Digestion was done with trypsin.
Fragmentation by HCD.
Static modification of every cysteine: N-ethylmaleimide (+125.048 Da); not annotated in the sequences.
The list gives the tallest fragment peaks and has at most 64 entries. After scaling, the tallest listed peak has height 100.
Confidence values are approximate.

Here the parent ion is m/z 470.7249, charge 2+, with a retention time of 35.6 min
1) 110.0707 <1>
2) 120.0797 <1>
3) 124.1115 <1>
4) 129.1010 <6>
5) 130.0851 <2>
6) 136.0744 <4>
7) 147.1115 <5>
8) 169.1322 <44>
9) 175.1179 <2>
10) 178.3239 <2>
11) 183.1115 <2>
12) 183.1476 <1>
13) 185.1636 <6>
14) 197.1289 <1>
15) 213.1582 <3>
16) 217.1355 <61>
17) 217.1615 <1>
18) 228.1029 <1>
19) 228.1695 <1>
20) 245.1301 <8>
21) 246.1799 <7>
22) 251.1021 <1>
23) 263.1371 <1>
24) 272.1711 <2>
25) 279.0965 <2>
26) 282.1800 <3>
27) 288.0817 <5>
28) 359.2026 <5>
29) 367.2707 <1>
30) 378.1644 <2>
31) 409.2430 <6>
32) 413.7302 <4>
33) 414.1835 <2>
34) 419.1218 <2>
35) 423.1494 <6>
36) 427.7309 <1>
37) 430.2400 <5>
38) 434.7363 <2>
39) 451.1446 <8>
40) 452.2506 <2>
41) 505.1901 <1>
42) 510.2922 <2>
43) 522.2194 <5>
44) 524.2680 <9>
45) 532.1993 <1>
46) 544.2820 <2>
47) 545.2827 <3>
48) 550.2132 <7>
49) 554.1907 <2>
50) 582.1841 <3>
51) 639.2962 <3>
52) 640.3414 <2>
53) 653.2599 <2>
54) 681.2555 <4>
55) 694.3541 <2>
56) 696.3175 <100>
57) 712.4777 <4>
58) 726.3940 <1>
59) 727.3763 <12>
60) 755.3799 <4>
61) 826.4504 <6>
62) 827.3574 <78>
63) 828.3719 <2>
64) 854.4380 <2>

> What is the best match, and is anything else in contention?
IMGDDYVK
Match confidence: almost certain, 99%
Alternative assignments: none

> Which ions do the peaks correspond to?
y1-H2O 129.1010, y1-NH3 130.0851, immonium Y 136.0744, y1 147.1115, a2 217.1355, y2-H2O 228.1695, b2 245.1301, y2 246.1799, DY-CO internal 251.1021, YV internal 263.1371, DY internal 279.0965, GDD internal 288.0817, DYV internal 378.1644, y3 409.2430, y7++ 414.1835, MGDD internal 419.1218, GDDY internal 451.1446, y4 524.2680, b5 532.1993, y5 639.2962, y6 696.3175, y7 827.3574

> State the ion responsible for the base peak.
m/z 696.3175 corresponds to y6, i.e. the last 6 residues (GDDYVK), charge 1+.